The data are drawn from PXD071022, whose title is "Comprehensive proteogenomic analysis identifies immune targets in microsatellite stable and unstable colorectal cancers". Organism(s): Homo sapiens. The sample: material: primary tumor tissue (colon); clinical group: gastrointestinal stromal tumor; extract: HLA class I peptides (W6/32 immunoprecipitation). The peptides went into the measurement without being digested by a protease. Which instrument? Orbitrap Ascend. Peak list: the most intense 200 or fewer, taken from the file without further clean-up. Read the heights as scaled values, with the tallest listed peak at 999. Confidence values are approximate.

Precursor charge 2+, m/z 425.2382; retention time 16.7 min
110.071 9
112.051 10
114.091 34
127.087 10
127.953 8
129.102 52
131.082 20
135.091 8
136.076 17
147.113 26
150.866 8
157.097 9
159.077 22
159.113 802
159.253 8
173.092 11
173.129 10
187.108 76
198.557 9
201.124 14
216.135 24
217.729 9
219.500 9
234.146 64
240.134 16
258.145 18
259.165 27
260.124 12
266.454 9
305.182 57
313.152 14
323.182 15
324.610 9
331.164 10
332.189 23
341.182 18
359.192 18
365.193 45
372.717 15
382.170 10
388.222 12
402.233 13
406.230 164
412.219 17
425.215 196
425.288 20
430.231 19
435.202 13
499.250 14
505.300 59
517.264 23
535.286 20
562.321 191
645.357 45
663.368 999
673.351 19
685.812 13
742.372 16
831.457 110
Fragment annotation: {"129.102": "y1-H2O", "131.082": "internal-TG-CO", "147.113": "y1", "157.097": "internal-GV", "159.077": "internal-TG", "159.113": "a2", "173.092": "internal-TA", "173.129": "internal-VT-CO", "187.108": "b2", "201.124": "internal-VT", "216.135": "y2-H2O", "234.146": "y2", "240.134": "internal-VTG-H2O", "258.145": "internal-VTG", "260.124": "internal-TAS", "305.182": "y3", "323.182": "y7-H2O++", "332.189": "y7++", "359.192": "internal-TGVT", "372.717": "y8-H2O++", "388.222": "y4-H2O", "406.230": "y4", "505.300": "y5", "562.321": "y6", "645.357": "y7-H2O", "663.368": "y7"}
Interpretation: SVTGVTASK
Certainty: 0.99
Runners-up: none found
Precursor error: +1.8 ppm | Backbone bonds with an ion: 7 of 8 | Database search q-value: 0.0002 | Protein match: Chromodomain Y-like protein (CDYL, Q9Y232) | Neutral mass: 848.462 Da | Order taken from the database: S1-V2